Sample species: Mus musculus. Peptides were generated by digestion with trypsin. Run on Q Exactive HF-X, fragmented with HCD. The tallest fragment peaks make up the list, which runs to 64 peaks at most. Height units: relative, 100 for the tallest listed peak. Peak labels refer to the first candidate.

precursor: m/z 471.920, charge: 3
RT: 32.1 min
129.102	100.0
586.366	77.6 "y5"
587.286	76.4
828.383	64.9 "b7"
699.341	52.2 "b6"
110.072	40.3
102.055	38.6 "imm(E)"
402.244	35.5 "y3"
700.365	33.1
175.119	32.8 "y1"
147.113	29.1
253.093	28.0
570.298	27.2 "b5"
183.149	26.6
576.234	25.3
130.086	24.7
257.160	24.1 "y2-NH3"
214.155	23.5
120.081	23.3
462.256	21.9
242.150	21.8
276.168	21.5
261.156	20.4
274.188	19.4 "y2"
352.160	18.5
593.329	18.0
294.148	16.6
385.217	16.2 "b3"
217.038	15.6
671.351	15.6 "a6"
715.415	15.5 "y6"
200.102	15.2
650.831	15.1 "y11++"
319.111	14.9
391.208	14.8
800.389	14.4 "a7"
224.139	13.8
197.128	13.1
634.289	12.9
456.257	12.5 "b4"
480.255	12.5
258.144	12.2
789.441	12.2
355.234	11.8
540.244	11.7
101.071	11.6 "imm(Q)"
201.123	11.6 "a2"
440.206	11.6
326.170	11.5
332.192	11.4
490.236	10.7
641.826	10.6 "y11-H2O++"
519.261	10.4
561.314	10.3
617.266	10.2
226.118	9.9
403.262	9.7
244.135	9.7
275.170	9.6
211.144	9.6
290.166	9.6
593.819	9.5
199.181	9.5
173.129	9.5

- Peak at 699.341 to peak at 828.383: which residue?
  The peaks are 129.042 apart, matching glutamate (E) with residue mass 129.043.

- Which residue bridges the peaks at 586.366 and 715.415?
  The spacing of 129.049 matches glutamate (E), whose residue mass is 129.043.

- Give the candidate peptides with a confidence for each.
  * LDRANEEIAQVR - almost certain, 99%

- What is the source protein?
  Transforming acidic coiled-coil-containing protein 1 (Tacc1, Q6Y685), residues 710 to 721.

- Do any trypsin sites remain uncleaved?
  1 in total, after R3.

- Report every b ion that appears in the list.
  b3, b4, b5, b6 and b7.

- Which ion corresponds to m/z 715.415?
  That peak, m/z 715.415, is y6: the last 6 residues (EIAQVR), charge 1+.